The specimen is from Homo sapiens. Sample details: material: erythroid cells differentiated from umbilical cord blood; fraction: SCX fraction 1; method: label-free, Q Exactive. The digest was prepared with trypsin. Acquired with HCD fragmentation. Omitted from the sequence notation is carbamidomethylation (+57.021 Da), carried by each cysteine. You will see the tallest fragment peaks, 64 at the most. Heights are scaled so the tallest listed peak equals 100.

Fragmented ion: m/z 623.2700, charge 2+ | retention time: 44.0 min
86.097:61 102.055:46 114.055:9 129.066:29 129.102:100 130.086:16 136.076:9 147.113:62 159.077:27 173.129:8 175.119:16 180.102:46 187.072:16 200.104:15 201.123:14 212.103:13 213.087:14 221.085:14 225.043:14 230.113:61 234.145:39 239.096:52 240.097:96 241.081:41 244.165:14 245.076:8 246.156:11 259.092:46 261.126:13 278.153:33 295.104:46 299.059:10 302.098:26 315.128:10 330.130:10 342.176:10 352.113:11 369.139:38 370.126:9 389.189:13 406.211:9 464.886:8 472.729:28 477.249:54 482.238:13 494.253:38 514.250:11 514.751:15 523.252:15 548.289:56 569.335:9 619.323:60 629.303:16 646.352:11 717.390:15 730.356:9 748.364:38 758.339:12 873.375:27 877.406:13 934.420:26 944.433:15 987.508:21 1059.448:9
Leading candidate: [Gln->pyro-Glu]-QQEEEAAAQMK [strong, 90%]
Elemental formula: C50H80N14O21S
Calculated monoisotopic mass: 1244.5343 Da
Error: -7.1 ppm
Backbone bonds with an ion: 9 of 10
From protein: Regulator of nonsense transcripts 2 (UPF2, Q9HAU5)
Protein positions: 112-122
Protein's organism: Homo sapiens
Measured neutral mass: 1244.525 Da
Residues whose order the peaks leave open: Q1-Q2
Fragment assignments:
* 102.06 = Imm-E
* 129.10 = y1-H2O
* 130.09 = y1-NH3
* 147.11 = y1
* 212.10 = a2
* 240.10 = b2
* 261.13 = y2-NH3
* 278.15 = y2
* 330.13 = internal EEA
* 342.18 = internal AAAQ
* 352.11 = b3-NH3
* 369.14 = b3
* 389.19 = y3-NH3
* 406.21 = y3
* 477.25 = y4
* 548.29 = y5
* 619.32 = y6
* 730.36 = y7-H2O
* 748.36 = y7
* 877.41 = y8